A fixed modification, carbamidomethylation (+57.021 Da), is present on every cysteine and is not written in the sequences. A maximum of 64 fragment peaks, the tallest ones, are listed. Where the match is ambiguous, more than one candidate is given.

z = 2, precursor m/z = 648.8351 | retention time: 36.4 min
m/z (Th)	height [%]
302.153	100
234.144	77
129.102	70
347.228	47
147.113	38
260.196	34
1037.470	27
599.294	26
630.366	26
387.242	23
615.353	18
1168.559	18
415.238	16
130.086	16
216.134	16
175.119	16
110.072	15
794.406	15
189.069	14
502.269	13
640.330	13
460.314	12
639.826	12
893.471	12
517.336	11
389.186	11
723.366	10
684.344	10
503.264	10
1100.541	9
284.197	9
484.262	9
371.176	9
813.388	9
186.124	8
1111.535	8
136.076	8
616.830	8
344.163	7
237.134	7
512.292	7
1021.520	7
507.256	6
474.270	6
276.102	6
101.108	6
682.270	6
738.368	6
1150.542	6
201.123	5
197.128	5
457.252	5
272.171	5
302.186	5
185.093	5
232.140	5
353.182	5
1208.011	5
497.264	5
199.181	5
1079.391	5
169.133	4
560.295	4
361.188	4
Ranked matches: {"KGSMVAYQGDIK": 0.99}
Modifications: none
Error: +1.0 ppm
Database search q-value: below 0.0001
Neutral mass: 1295.656 Da
Stretches of unproven order: S3-M4, Q8-D10
Peak assignments: 302.153 is MVA internal; 129.102 is y1-H2O; 147.113 is y1; 260.196 is y2; 1037.470 is b10; 1168.559 is y11; 130.086 is y1-NH3; 794.406 is y7; 640.330 is precursor-NH3++; 639.826 is precursor-H2O++; 893.471 is y8; 389.186 is y7-NH3++; 723.366 is y6; 503.264 is b5; 186.124 is b2; 1111.535 is y10; 136.076 is imm Y; 276.102 is GSM internal; 101.108 is a1; 1150.542 is b11; 353.182 is y6-H2O++; 560.295 is y5

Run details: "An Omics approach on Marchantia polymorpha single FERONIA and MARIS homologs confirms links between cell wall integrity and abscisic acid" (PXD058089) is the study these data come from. The specimen is from Marchantia polymorpha. Sample conditions: run type: fraction series; material: thallus with rhizoids; pooled conditions: Tak-1, Tak-2, Mpfer-1, Mpmri-1; extract: strong cation exchange fractionation; fraction: SCX fraction 8. Enzyme: trypsin. Mass spectrometer Q Exactive Plus, fragmentation HCD.